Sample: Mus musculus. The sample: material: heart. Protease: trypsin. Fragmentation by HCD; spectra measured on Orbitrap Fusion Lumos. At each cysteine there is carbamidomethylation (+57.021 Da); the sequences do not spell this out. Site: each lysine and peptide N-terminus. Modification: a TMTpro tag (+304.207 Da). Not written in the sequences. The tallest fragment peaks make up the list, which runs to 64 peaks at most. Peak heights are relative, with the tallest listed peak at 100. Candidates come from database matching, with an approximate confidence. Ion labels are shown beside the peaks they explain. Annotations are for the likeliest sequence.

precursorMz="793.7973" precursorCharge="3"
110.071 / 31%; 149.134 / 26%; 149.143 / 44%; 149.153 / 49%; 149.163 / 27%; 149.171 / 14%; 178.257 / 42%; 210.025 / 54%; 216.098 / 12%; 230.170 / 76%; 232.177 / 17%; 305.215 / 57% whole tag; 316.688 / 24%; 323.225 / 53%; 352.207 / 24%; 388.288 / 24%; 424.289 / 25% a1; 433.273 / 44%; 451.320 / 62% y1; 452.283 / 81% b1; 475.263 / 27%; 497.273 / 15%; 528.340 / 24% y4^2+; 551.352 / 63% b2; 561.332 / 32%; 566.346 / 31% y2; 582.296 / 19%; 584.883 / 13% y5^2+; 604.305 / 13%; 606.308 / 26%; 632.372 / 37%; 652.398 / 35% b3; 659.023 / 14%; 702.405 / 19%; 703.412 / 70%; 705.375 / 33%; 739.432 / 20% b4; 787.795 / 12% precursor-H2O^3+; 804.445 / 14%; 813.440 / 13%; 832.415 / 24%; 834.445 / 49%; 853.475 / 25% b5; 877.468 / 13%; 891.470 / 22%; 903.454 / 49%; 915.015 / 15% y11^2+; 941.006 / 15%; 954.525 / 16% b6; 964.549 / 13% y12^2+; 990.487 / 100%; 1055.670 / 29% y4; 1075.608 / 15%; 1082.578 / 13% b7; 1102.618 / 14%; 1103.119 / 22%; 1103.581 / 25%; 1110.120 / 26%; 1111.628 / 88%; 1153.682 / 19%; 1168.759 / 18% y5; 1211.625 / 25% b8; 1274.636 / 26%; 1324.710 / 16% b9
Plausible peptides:
#1 FVTSNTQELGKDK - 0.99
Chemical formula: C87[13C]21H178N20[15N]6O32; Precursor mass error: +3.1 ppm; Source protein: Serrate RNA effector molecule homolog (Srrt, Q99MR6); Protein positions: 699-711; Protein's organism: Mus musculus
Probable co-eluting peptide: QQAAMGSQGNLSAEVEQATR [z=3] - y4 475.26, b2 561.33, y5 604.31, b3 632.37, y7 832.42, b5 834.45, b6 891.47, y8 903.45, y9 990.49, y12 1274.64